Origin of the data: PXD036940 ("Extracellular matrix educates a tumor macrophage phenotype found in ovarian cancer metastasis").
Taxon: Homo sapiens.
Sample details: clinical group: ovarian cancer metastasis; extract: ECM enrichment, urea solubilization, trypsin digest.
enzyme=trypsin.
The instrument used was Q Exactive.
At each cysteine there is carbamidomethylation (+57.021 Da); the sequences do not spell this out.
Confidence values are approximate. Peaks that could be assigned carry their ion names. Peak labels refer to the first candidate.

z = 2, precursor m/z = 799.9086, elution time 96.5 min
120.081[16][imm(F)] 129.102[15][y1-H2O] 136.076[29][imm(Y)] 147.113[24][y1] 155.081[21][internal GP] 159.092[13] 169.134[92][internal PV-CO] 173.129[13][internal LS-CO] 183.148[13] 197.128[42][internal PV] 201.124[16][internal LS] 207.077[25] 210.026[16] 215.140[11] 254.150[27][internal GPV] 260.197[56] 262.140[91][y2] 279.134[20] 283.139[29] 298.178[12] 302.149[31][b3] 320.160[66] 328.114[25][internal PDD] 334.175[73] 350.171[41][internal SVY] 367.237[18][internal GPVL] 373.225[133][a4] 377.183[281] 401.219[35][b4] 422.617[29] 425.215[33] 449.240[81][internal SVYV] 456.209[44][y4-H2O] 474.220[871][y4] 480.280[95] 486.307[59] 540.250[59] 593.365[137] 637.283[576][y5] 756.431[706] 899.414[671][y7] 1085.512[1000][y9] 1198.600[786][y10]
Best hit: FGPVLSVYVYPDDK
Conf.: 99%
Modified residues: none
Elemental formula: C77H111N15O22
Precursor error: -0.1 ppm
Explained intensity: 73%
Protein match: Delta-1-pyrroline-5-carboxylate dehydrogenase, mitochondrial (ALDH4A1, P30038)
Residues: 449-462
Species: Homo sapiens
Neutral mass: 1597.803 Da
Residues the ladder does not order: F1-P3, S6-V7, Y8-V9, P11-D12